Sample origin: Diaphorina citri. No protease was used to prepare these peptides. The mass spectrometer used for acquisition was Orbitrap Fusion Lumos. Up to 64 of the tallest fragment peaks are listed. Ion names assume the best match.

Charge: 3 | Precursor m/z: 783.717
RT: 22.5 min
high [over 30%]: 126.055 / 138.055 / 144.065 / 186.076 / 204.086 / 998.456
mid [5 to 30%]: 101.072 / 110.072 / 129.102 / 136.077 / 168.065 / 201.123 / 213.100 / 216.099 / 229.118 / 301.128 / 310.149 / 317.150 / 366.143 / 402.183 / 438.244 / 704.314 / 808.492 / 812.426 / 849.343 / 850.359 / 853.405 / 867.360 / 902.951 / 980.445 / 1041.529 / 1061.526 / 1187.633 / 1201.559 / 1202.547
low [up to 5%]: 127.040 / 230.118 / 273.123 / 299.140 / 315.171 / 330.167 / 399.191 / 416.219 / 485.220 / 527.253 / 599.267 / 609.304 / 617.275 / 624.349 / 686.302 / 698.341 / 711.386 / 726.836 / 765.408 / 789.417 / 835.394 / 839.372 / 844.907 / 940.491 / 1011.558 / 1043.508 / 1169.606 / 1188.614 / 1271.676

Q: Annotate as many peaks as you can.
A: Q immonium at 101.072; H immonium at 110.072; Y immonium at 136.077; a2 at 201.123; y2 at 213.100; b2 at 229.118; y3 at 310.149; b3 at 330.167; b4-H2O at 399.191; y4 at 438.244; b5-H2O at 527.253; y6 at 624.349; y7 at 711.386; y8 at 812.426; y16-NH3++ at 844.907; y16++ at 853.405; y17++ at 902.951; y9 at 940.491; y10 at 1041.529; y11 at 1169.606

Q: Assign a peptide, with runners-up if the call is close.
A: VETSQVSGQYTQTQTSSVKPHG (0.99)

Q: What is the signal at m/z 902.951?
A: The ion y17++ accounts for m/z 902.951: the last 17 residues (VSGQYTQTQTSSVKPHG), charge 2+.

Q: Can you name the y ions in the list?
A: y2, y3, y4, y6, y7, y8, y9, y10, y11, y16 and y17.

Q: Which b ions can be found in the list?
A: b2 and b3.

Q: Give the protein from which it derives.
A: Protein lingerer-like (LOC103519259, A0A1S3DJZ2), residues 257 to 278.